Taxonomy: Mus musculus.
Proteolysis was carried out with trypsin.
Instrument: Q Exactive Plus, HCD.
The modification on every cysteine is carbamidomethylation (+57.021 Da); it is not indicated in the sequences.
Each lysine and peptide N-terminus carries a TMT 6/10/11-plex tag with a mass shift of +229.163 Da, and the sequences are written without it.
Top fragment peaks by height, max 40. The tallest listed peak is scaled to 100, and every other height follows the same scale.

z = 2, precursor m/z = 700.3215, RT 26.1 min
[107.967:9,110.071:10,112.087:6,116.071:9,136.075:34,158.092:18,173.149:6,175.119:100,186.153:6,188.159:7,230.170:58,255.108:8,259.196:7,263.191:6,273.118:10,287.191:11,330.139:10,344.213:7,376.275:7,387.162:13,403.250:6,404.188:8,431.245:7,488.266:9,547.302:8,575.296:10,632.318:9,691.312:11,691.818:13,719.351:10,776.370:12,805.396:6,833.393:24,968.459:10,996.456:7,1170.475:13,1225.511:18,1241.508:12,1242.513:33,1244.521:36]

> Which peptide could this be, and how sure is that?
GGSGSGSGGYGGDR - 99%

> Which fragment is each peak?
112.087 [immonium R-NH3], 136.075 [immonium Y], 158.092 [y1-NH3], 175.119 [y1], 230.170 [whole tag], 259.196 [a1], 273.118 [y2-NH3], 287.191 [b1], 330.139 [y3-NH3], 344.213 [b2], 387.162 [y4-NH3], 403.250 [a3], 404.188 [y4], 431.245 [b3], 488.266 [b4], 547.302 [a5], 575.296 [b5], 632.318 [b6], 691.312 [parent-H2O++], 691.818 [parent-H2O++ iso1], 719.351 [b7], 776.370 [b8], 805.396 [a9], 833.393 [b9], 968.459 [a10], 996.456 [b10]

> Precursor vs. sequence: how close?
The error is -3.0 ppm, given a calculated m/z of 700.3236.

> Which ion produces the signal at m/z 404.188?
m/z 404.188, ion y4, the last 4 residues (GGDR), charge 1+.